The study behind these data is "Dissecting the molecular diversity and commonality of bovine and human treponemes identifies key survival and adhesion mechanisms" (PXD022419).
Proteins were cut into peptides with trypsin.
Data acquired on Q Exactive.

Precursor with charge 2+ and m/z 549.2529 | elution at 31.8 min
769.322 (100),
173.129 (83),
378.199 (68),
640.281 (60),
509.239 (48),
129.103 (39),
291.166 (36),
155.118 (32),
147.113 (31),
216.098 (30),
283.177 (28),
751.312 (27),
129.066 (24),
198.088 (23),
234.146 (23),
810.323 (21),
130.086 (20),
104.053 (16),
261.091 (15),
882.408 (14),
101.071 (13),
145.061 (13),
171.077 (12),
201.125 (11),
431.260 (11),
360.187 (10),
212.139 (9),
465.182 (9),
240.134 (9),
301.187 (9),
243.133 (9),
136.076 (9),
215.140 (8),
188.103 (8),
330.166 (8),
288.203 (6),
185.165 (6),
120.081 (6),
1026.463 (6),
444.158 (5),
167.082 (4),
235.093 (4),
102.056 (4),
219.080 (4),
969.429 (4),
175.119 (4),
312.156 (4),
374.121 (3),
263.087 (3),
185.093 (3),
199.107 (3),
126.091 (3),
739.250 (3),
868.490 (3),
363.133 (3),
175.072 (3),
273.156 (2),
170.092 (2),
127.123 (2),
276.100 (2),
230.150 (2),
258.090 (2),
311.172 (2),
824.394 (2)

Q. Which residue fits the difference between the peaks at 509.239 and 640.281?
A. Measured gap 131.042 versus residue mass 131.040: a match to methionine (M).

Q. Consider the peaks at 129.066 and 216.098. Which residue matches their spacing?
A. Delta = 87.032; match: serine (S) (residue mass 87.032).

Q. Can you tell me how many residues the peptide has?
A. Residue count: 11.

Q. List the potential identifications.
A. AGSIEMMSGSK 99%

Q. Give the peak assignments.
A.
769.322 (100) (y7),
173.129 (83) (internal SI-CO),
378.199 (68) (y4),
640.281 (60) (y6),
509.239 (48) (y5),
129.103 (39) (y1-H2O),
291.166 (36) (y3),
155.118 (32) (unassigned),
147.113 (31) (y1),
216.098 (30) (b3),
283.177 (28) (unassigned),
751.312 (27) (y7-H2O),
129.066 (24) (b2),
198.088 (23) (b3-H2O),
234.146 (23) (y2),
810.323 (21) (unassigned),
130.086 (20) (y1-NH3),
104.053 (16) (immonium M),
261.091 (15) (internal EM),
882.408 (14) (y8),
101.071 (13) (a2),
145.061 (13) (internal GS),
171.077 (12) (unassigned),
201.125 (11) (internal SI),
431.260 (11) (unassigned),
360.187 (10) (y4-H2O),
212.139 (9) (unassigned),
465.182 (9) (unassigned),
240.134 (9) (unassigned),
301.187 (9) (unassigned),
243.133 (9) (internal IE),
136.076 (9) (unassigned),
215.140 (8) (internal IE-CO),
188.103 (8) (a3),
330.166 (8) (internal SIE),
288.203 (6) (unassigned),
185.165 (6) (unassigned),
120.081 (6) (unassigned),
1026.463 (6) (y10),
444.158 (5) (unassigned),
167.082 (4) (unassigned),
235.093 (4) (internal MM-CO),
102.056 (4) (immonium E),
219.080 (4) (internal MS),
969.429 (4) (unassigned),
175.119 (4) (unassigned),
312.156 (4) (internal SIE-H2O),
374.121 (3) (unassigned),
263.087 (3) (internal MM),
185.093 (3) (unassigned),
199.107 (3) (unassigned),
126.091 (3) (unassigned),
739.250 (3) (unassigned),
868.490 (3) (unassigned),
363.133 (3) (internal MSGS),
175.072 (3) (unassigned),
273.156 (2) (y3-H2O),
170.092 (2) (unassigned),
127.123 (2) (unassigned),
276.100 (2) (internal MSG),
230.150 (2) (unassigned),
258.090 (2) (internal MSG-H2O),
311.172 (2) (b4-H2O),
824.394 (2) (unassigned)

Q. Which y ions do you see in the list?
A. y1, y2, y3, y4, y5, y6, y7, y8 and y10.